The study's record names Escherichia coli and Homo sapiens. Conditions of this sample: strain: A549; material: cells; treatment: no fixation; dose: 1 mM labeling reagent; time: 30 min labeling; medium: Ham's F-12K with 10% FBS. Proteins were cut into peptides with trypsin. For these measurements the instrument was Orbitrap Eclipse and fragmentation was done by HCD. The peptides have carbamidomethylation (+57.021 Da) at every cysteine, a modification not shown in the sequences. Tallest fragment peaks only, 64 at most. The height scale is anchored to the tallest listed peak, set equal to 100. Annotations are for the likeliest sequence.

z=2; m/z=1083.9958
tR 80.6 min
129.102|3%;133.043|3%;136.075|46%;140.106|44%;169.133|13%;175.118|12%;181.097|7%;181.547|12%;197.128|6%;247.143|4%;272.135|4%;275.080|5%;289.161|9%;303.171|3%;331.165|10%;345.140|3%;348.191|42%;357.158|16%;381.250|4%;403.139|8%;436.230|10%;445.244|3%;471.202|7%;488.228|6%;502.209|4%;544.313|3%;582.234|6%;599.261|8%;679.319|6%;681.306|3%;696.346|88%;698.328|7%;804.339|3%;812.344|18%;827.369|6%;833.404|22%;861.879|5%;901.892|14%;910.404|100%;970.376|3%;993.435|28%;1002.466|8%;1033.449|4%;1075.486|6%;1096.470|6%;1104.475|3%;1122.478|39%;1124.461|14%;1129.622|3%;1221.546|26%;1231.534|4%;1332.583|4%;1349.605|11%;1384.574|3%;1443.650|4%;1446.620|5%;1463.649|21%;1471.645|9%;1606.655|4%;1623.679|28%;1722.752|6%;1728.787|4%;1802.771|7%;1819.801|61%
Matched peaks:
ion	m/z
immonium C(cam)	133.04
immonium Y	136.08
internal PV-CO	169.13
y1	175.12
internal PV	197.13
y2-NH3	272.14
internal CN	275.08
y2	289.16
b2-NH3	331.17
b2	348.19
internal PVC	357.16
internal K[Propionyl]PV	381.25
internal CNQ	403.14
y3	436.23
b3	445.24
internal PVCN	471.20
internal VCNQ	502.21
b4	544.31
internal PVCNQ	599.26
y5-NH3	679.32
y5	696.35
internal PVCNQV	698.33
y12++	812.34
y6	833.40
y13++	861.88
y14-NH3++	901.89
y14++	910.40
y7	993.44
y15++	1002.47
p-NH3++	1075.49
y8-H2O	1104.48
y8	1122.48
y9	1221.55
y10-NH3	1332.58
y10	1349.61
a11	1443.65
y11-NH3	1446.62
y11	1463.65
b11	1471.65
y12-NH3	1606.66
y12	1623.68
y13	1722.75
y14-NH3	1802.77
y14	1819.80
Leading candidate: YK[Propionyl]PVCNQVECHPYFNR
Probability correct: 0.90
Molecular formula: C96H139N27O27S2 | Theoretical neutral mass: 2165.9775 Da | Cleavages seen: 14 of 15 | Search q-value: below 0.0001 | Source protein: Aldo-keto reductase family 1 member C3 (AKR1C3, P42330) | Protein positions: 184-199 | Protein's organism: Homo sapiens | Residues the ladder does not order: P12-Y13